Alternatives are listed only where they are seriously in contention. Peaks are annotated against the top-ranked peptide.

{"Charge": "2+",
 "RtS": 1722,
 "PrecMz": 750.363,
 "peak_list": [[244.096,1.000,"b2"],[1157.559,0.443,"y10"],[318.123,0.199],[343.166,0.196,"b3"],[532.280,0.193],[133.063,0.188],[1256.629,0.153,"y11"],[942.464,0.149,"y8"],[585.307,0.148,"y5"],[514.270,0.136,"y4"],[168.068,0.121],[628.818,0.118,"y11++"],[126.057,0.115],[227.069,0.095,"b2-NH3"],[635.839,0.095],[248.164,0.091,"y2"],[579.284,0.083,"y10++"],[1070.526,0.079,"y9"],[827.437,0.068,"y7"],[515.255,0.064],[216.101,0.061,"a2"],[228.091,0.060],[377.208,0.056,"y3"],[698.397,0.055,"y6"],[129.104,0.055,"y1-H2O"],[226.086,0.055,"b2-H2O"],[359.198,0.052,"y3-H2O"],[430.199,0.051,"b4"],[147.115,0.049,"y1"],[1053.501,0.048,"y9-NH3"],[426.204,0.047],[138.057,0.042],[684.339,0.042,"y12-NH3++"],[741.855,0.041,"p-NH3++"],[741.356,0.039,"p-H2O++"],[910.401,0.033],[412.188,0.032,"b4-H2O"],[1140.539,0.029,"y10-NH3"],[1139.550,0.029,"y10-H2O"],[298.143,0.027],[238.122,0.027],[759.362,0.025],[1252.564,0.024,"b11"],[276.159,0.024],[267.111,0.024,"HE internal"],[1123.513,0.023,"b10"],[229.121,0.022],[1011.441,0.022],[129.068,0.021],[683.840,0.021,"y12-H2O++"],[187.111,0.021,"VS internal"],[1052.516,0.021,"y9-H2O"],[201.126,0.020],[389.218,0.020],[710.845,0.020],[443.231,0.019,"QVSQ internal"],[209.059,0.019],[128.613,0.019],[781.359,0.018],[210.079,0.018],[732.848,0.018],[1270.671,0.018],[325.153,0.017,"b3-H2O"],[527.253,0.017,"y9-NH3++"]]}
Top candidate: DQVSQDEIAHETK
Reliability: 99%
Modifications: none; Theoretical neutral mass: 1498.6900 Da; Share of listed intensity explained: 71%; Bonds covered: 11 of 12; Source protein: Elongation factor Ts (tsf, A0AAW9JZS4); Location: 195-207; Species: Carnobacterium maltaromaticum; Order not shown by the fragments: D1-Q2

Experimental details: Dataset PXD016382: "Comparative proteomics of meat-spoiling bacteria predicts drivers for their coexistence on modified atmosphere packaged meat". Recorded for this sample: material: bacterial cells; medium: meat simulation medium; time: exponential growth phase. The protease used was trypsin. Mass spectrometer Q Exactive HF-X, fragmentation HCD.